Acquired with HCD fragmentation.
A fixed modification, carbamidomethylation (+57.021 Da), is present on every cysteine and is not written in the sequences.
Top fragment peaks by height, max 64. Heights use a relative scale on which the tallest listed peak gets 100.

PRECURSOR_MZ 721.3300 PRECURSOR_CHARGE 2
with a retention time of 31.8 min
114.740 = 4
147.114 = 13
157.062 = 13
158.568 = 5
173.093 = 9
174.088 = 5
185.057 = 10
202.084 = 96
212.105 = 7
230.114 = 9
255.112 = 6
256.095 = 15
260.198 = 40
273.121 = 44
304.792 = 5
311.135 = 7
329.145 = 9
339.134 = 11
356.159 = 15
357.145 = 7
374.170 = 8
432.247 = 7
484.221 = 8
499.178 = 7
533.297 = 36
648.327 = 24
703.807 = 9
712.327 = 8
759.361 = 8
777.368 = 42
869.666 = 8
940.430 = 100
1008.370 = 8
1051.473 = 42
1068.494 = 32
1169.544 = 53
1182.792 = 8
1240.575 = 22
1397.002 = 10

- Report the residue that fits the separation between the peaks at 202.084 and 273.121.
  The separation is 71.037, consistent with alanine (A) at residue mass 71.037.

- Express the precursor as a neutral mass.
  By the relation M = (m/z − 1.00728) × 2, M is 1440.645 Da.

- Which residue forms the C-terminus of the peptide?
  Lysine (K).

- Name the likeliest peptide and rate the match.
  SNATQYEDTGDLK, probability 99%

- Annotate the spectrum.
  147.114 is y(1); 173.093 is int AT; 174.088 is a(2); 185.057 is b(2)-NH3; 202.084 is b(2); 212.105 is int TQ-H2O; 230.114 is int TQ; 255.112 is b(3)-H2O; 256.095 is b(3)-NH3; 260.198 is y(2); 273.121 is b(3); 356.159 is b(4)-H2O; 357.145 is b(4)-NH3; 374.170 is b(4); 432.247 is y(4); 484.221 is b(5)-H2O; 533.297 is y(5); 648.327 is y(6); 712.327 is precursor-H2O++; 759.361 is y(7)-H2O; 777.368 is y(7); 940.430 is y(8); 1051.473 is y(9)-NH3; 1068.494 is y(9); 1169.544 is y(10); 1240.575 is y(11)

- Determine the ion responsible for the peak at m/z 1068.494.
  m/z 1068.494 corresponds to y(9), i.e. the last 9 residues (QYEDTGDLK), charge 1+.

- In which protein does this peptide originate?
  Killer cell lectin-like receptor subfamily F member 1 (KLRF1, Q9NZS2), residues 76 to 88.